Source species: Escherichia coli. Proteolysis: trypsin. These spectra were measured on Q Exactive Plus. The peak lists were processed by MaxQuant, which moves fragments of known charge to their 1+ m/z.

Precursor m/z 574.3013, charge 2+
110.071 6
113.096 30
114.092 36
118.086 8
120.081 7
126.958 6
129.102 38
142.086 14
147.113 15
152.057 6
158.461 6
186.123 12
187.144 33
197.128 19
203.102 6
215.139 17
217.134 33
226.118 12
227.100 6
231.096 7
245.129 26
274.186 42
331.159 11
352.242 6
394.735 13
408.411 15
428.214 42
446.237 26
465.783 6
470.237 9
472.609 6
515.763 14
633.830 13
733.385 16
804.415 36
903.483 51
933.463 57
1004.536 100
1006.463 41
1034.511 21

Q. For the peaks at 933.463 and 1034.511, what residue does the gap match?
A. Peak-to-peak difference 101.048; matches threonine (T), residue mass 101.048.

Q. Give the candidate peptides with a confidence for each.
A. ITEASTVGDVR [high, 99%]

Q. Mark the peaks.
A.
- 187.144: a2
- 197.128: b2-H2O
- 215.139: b2
- 274.186: y2
- 446.237: y4
- 733.385: y7
- 804.415: y8
- 933.463: y9
- 1034.511: y10

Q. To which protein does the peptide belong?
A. Tyrosine-protein kinase wzc (wzc, Q8X7L9), residues 398 to 408.

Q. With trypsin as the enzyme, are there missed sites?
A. Missed cleavages: none.

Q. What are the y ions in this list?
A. y2, y4, y7, y8, y9 and y10.

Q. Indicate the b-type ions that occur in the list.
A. b2.